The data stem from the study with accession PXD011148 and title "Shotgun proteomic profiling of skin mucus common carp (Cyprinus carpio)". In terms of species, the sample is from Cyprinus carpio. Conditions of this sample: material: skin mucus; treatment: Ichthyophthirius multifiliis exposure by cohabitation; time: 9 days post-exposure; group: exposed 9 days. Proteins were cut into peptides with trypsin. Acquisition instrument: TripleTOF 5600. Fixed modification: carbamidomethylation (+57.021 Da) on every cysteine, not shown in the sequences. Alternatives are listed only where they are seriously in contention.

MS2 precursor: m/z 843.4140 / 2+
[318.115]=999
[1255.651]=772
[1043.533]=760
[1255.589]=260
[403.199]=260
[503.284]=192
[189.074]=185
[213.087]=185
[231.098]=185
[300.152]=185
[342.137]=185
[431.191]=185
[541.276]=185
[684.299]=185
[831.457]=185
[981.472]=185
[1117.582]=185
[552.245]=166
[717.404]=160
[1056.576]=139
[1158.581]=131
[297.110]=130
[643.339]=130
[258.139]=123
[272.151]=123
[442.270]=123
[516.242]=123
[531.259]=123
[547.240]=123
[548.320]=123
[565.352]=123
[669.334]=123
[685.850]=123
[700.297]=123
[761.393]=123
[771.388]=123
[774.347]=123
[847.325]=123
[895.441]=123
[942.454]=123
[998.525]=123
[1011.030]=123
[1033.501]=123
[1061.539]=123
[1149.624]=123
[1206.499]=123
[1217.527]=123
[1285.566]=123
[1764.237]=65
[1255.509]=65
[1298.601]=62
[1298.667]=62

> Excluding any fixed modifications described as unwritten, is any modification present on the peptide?
No, none.

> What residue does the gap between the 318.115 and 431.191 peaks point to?
Between the peaks lies a gap of 113.076, matching leucine or isoleucine (L/I), for which the residue mass is 113.084.

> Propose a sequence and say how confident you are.
#1 MGEIPDPDNLTEVQK (fairly confident)

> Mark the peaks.
- b3, 318.115
- a4, 403.199
- b4, 431.191
- y4, 503.284
- y6, 717.404
- y7, 831.457
- y9, 1043.533
- y10, 1158.581

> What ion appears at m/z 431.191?
The identity of the m/z 431.191 peak is b4: the first 4 residues (MGEI), charge 1+.

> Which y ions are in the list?
y4, y6, y7, y9 and y10.

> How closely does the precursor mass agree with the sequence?
Using the theoretical m/z of 843.4062, one obtains an error of +9.3 ppm.